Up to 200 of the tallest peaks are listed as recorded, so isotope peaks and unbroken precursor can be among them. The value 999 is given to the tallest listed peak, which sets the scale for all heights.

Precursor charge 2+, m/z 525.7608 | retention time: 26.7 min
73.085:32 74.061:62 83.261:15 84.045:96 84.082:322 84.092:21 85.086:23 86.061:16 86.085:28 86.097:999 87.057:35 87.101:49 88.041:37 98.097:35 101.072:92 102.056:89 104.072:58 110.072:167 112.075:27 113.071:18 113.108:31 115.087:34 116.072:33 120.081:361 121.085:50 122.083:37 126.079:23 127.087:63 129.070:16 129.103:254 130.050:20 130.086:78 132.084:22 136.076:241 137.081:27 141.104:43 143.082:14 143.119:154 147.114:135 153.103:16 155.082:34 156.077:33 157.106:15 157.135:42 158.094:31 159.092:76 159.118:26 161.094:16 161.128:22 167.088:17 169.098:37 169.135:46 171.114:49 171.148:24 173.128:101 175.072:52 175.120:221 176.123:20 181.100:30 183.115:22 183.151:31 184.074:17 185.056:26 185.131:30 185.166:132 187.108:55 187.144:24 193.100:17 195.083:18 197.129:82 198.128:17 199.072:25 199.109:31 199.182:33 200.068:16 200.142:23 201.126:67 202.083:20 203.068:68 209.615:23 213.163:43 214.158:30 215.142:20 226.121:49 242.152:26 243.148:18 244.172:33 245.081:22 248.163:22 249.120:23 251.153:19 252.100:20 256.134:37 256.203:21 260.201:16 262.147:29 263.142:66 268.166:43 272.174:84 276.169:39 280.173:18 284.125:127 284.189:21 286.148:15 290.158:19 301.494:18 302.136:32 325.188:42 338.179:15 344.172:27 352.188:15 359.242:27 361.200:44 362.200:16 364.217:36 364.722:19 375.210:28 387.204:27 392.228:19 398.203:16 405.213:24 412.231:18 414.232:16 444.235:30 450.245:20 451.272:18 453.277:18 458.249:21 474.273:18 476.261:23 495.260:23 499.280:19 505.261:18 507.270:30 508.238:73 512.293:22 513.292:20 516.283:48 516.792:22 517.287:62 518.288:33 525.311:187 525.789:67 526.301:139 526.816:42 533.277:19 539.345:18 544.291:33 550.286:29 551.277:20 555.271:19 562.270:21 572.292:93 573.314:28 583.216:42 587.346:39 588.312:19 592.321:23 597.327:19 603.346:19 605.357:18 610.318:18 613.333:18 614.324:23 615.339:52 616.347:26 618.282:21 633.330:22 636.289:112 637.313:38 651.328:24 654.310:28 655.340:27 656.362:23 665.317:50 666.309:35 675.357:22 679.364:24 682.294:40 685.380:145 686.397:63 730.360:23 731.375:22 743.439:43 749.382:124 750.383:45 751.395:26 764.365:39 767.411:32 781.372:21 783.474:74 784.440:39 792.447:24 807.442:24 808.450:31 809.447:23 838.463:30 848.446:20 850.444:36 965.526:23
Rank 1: DSVLQM(+15.99)WR
Probability: 0.99
Modifications: oxidation on M6
Calculated mass: 1049.4964 Da
Matched intensity: 26%
Organism: Homo sapiens
Peak assignments: 175.120 [y1]; 361.200 [y2]; 508.238 [y3]; 636.289 [y4]; 749.382 [y5]; 848.446 [y6]; 203.068 [b2]; 302.136 [b3]; 158.094 [y1-NH3]; 344.172 [y2-NH3]; 444.235 [y3-CH4SO]; 618.282 [y4-H2O]; 685.380 [y5-CH4SO]; 185.056 [b2-H2O]; 284.125 [b3-H2O]; 88.041 [a1]; 175.072 [a2]; 84.045 [imm Q-NH3]; 86.097 [imm L/I]; 101.072 [imm Q]; 159.092 [imm W]; 87.101 [imm L/I+i]; 176.123 [y1+i]; 362.200 [y2+i]; 750.383 [y5+i]

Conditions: The biological material was derived from Homo sapiens. Recorded for this sample: material: kidney biopsy, formalin-fixed paraffin-embedded; clinical group: focal segmental glomerulosclerosis (children). Protein cleavage by trypsin. Mass spectrometer: Q Exactive HF. Fragmentation method: HCD.